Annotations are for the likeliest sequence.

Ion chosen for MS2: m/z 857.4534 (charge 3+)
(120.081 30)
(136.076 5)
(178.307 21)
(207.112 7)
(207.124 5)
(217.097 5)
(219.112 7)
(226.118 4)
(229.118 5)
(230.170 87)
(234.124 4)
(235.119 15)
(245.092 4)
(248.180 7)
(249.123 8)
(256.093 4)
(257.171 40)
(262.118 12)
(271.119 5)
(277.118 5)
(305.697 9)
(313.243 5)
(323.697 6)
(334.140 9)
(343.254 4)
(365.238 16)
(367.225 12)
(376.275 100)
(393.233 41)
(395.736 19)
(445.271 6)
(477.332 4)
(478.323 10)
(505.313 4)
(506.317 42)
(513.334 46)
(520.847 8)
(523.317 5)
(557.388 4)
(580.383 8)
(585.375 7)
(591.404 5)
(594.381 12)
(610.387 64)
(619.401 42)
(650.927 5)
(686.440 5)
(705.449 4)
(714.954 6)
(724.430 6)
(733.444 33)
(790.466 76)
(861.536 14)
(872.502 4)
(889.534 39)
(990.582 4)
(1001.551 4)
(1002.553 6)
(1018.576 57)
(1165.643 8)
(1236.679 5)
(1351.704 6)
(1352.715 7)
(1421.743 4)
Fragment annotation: 376.275 = y1; 513.334 = y2; 257.171 = y2^2+; 610.387 = y3; 305.697 = y3^2+; 724.430 = y4; 393.233 = b1; 506.317 = b2; 619.401 = b3; 733.444 = b4; 790.466 = b5; 889.534 = b6; 1018.576 = b7; 1165.643 = b8; 1236.679 = b9; 1351.704 = b10; 872.502 = b6-NH3; 1001.551 = b7-NH3; 365.238 = a1; 478.323 = a2; 591.404 = a3; 705.449 = a4; 861.536 = a6; 990.582 = a7; 207.124 = int(PH-CO); 219.112 = int(FA); 229.118 = int(VE); 234.124 = int(FN-CO); 235.119 = int(PH); 249.123 = int(EF-CO); 262.118 = int(FN); 277.118 = int(EF); 334.140 = int(FAD); 120.081 = immonium F; 136.076 = immonium Y; 230.170 = whole tag; 1352.715 = b10 13C
Likeliest peptide: [TMT6plex]-YLLNGVEFADSFNFNPHK[TMT6plex] [0.99]
Modifications: a TMT 6/10/11-plex tag on the N-terminus and a TMT 6/10/11-plex tag on K18; Precursor error: +0.5 ppm; Matched intensity: 82%; Protein match: Aromatic-L-amino-acid decarboxylase (Ddc, O88533); Protein positions: 286-303; Protein's organism: Mus musculus; Neutral mass: 2569.338 Da; Order taken from the database: S11-F14

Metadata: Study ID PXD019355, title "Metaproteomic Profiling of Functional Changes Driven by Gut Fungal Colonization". The origin of the sample is Mus musculus. Recorded for this sample: material: jejunal tissue. Cleavage enzyme: trypsin. Instrument: Orbitrap Fusion Lumos, HCD.